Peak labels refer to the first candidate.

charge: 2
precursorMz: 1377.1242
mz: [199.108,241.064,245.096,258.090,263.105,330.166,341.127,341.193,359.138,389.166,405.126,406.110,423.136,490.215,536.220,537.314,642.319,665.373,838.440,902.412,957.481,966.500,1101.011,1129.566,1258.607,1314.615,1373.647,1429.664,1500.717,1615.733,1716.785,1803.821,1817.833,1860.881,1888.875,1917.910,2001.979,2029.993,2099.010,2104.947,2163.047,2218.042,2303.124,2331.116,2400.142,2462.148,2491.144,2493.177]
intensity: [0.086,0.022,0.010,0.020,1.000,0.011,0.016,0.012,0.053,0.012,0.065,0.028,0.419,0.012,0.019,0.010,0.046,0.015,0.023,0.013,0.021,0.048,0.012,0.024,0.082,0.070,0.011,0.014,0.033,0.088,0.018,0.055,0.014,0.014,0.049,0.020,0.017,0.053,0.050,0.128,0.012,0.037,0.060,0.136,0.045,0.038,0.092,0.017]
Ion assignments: y2-CH4SO = 199.108 | y2-H2O = 245.096 | internal-C[+57.0215]P = 258.090 | y2 = 263.105 | internal-TDI = 330.166 | internal-PSR = 341.193 | y3-CH4SO = 359.138 | internal-ADTT = 389.166 | y3-H2O = 405.126 | y3 = 423.136 | y4 = 536.220 | internal-PSRPV = 537.314 | b6 = 642.319 | internal-PSRPVQ = 665.373 | b8 = 838.440 | b9 = 966.500 | b22-NH3^2 = 1101.011 | b10 = 1129.566 | b11 = 1258.607 | b14 = 1429.664 | b15 = 1500.717 | b16 = 1615.733 | b17 = 1716.785 | b18 = 1817.833 | a19 = 1860.881 | b19 = 1888.875 | b21 = 2104.947 | b22 = 2218.042 | a23 = 2303.124 | b23 = 2331.116 | b24 = 2491.144
Likeliest peptide: SVDPSRPVQYEGGGADTTATDIIC[+57.0215]PM[+15.9949] [80%]; or SVDPSRPVQYEGGGADTTATDIIC[+57.0215]P[+15.9949]M [20%]
Same sequence; the site is what is uncertain.

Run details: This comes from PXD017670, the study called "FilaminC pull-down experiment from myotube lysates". Sample conditions: organism: Mus musculus; strain: C2 myotubes; material: myotube lysate pull-down eluate (gel band). Protease used: trypsin. What were the spectra measured on? Q Exactive. Processing: isotope clusters collapsed and converted to charge 1; other peaks left as measured.